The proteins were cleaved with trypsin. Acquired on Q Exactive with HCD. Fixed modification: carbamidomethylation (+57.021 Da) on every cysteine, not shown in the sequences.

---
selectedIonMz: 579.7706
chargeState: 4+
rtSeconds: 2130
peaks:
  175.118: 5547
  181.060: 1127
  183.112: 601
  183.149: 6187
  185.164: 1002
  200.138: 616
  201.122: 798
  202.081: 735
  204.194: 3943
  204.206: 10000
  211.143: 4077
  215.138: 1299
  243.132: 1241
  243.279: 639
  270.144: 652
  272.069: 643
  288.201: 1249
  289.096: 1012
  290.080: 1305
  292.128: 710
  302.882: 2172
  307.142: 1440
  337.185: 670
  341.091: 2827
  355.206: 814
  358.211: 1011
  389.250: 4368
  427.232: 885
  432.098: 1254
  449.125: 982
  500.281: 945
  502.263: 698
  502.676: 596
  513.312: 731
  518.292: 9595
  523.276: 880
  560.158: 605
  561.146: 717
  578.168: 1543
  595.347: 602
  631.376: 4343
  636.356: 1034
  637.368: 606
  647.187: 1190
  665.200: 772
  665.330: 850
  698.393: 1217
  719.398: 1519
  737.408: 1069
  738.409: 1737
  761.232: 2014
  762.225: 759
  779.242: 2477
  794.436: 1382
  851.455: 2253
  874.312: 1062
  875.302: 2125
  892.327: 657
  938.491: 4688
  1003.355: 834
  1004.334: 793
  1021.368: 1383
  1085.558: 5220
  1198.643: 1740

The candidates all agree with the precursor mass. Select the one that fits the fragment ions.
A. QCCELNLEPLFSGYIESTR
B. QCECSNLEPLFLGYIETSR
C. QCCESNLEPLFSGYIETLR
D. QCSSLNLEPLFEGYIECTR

Chosen: C (QCCESNLEPLFSGYIETLR).

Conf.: 99%
Peak annotations:
175.118 → y1
183.149 → internal-PL-CO
202.081 → internal-SN
211.143 → internal-PL
215.138 → internal-TL
243.132 → internal-LE
272.069 → b2-NH3
288.201 → y2
289.096 → b2
290.080 → internal-CE
292.128 → internal-FSG
358.211 → internal-PLF
389.250 → y3
432.098 → b3-NH3
449.125 → b3
500.281 → y4-H2O
502.263 → internal-PLFSG
518.292 → y4
560.158 → b4-H2O
561.146 → b4-NH3
578.168 → b4
631.376 → y5
647.187 → b5-H2O
665.200 → b5
665.330 → internal-PLFSGY
761.232 → b6-H2O
779.242 → b6
794.436 → y6
851.455 → y7
874.312 → b7-H2O
875.302 → b7-NH3
892.327 → b7
938.491 → y8
1003.355 → b8-H2O
1004.334 → b8-NH3
1021.368 → b8
1085.558 → y9
1198.643 → y10